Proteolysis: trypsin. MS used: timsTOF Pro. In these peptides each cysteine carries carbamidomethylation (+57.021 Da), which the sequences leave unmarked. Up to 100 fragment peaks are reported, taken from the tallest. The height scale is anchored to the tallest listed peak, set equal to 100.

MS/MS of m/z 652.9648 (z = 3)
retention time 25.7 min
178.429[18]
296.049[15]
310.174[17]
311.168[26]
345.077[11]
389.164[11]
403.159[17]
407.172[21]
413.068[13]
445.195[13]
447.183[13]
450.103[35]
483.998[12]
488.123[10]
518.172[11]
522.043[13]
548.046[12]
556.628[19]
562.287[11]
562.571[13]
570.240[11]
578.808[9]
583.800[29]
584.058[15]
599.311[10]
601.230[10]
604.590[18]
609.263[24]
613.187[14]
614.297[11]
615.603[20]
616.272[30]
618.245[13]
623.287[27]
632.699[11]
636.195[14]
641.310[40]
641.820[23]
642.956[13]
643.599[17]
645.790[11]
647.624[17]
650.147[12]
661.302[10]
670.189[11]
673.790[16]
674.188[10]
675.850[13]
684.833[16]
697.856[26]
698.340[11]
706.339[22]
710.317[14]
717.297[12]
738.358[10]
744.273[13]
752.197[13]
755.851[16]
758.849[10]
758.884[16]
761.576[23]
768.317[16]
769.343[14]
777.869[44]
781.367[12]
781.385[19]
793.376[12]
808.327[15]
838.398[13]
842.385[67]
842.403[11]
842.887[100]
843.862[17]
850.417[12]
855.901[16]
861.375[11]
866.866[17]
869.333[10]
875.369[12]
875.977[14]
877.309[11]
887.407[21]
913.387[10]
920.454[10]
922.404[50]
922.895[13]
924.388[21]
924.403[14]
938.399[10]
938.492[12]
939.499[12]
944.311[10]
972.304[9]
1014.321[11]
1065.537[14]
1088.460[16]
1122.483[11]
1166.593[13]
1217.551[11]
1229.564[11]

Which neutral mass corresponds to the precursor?
In daltons, 1955.873, from (m/z − 1.00728) × 3.

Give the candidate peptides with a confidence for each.
LCECLDTQRPCITYK 0.99

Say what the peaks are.
310.17 y2
781.39 y6
1065.54 y8
1166.59 y9
583.80 y9++
641.31 y10++
697.86 y11++
777.87 y12++
842.39 y13++
922.40 y14++
403.16 b3
717.30 b11++
920.45 y7-NH3
842.89 y13++ 13C

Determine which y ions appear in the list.
y2, y6, y8, y9, y10, y11, y12, y13 and y14.

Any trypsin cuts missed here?
No missed cleavages.

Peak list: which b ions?
b3 and b11.

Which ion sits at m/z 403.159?
The annotation at m/z 403.159 is b3, which stands for the first 3 residues (LCE), charge 1+.